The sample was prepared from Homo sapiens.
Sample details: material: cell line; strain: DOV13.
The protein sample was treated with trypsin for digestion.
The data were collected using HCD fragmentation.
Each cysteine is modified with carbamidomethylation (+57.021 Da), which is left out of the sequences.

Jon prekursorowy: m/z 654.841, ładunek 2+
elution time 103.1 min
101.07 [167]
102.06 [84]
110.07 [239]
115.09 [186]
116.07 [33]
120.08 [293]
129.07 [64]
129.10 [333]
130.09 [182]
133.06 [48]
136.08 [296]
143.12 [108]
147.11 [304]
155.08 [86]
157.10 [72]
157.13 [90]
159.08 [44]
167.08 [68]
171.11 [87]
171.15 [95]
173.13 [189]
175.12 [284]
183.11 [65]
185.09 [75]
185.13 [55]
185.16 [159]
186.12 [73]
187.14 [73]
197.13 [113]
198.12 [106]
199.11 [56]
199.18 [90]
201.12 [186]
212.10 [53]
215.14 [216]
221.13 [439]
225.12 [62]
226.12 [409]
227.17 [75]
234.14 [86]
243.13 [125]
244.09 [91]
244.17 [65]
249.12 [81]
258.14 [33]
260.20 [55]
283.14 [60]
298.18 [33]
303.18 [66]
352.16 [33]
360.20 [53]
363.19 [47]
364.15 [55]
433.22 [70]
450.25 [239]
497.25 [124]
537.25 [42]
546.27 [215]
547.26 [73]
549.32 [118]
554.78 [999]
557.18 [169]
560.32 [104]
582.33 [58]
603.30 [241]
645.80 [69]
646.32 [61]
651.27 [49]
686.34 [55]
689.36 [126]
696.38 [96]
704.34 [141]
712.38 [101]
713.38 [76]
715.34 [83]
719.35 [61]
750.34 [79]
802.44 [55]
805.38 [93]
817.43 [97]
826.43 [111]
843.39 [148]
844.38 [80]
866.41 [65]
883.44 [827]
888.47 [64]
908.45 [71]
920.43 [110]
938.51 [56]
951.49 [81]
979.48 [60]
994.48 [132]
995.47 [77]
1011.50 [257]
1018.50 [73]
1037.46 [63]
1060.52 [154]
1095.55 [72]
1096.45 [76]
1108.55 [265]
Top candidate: LSPQGNYVFQR
Assignment confidence: firm, 99%
Calculated mass: 1307.6622 Da
From protein: Arf-GAP with Rho-GAP domain, ANK repeat and PH domain-containing protein 3 (ARAP3, Q8WWN8)
Residues: 297-307
Taxon: Homo sapiens
Stretches of unproven order: L1-S2
Assignments:
ion	m/z
imm(Q)	101.07
imm(F)	120.08
imm(Y)	136.08
a2	173.13
y1	175.12
b2-H2O	183.11
b2	201.12
internal PQG	283.14
b3	298.18
y2	303.18
y3-NH3	433.22
y3	450.25
y9-NH3++	546.27
y4	549.32
y9++	554.78
prec-NH3++	646.32
y5	712.38
y6	826.43
y7-NH3	866.41
y7	883.44
y8-NH3	994.48
y8	1011.50
y9	1108.55